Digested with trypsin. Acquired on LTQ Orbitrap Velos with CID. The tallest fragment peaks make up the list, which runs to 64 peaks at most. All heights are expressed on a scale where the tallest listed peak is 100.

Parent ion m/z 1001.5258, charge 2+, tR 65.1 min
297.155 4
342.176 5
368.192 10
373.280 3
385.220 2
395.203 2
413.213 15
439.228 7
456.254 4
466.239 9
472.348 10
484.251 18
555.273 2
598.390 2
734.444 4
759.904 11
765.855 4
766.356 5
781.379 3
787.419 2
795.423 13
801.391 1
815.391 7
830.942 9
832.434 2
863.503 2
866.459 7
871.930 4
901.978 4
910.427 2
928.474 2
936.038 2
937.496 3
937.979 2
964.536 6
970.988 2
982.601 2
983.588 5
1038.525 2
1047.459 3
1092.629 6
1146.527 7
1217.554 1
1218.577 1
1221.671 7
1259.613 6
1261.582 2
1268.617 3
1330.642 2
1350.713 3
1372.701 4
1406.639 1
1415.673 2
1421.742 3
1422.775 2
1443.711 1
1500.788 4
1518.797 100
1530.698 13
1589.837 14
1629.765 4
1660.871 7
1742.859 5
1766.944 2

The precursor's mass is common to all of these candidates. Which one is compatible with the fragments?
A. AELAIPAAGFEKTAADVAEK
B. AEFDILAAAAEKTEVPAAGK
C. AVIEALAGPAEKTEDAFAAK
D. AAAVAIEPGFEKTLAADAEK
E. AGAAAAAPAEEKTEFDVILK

E fits best. How many b and y ions does each candidate match? 1 for A, 1 for B, 6 for C, 1 for D and 32 for E.

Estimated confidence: 0.99
Assignments: 342.18 = b5, 373.28 = y3, 385.22 = a6, 395.20 = b6-18, 413.21 = b6, 456.25 = a7, 466.24 = b7-18, 472.35 = y4, 484.25 = b7, 555.27 = internal PAEEK, 734.44 = y6, 759.90 = y13^2, 765.86 = b16^2, 766.36 = b16^2 M+1, 781.38 = b10, 795.42 = y14^2, 815.39 = b17^2, 830.94 = y15^2, 866.46 = y16^2, 871.93 = b18^2, 901.98 = y17^2, 910.43 = b11, 928.47 = b19^2, 937.50 = y18^2, 964.54 = y8, 1038.53 = b12, 1092.63 = y9, 1221.67 = y10, 1268.62 = b14, 1350.71 = y11, 1415.67 = b15, 1421.74 = y12, 1500.79 = y13-18, 1518.80 = y13, 1530.70 = b16, 1589.84 = y14, 1629.77 = b17, 1660.87 = y15, 1742.86 = b18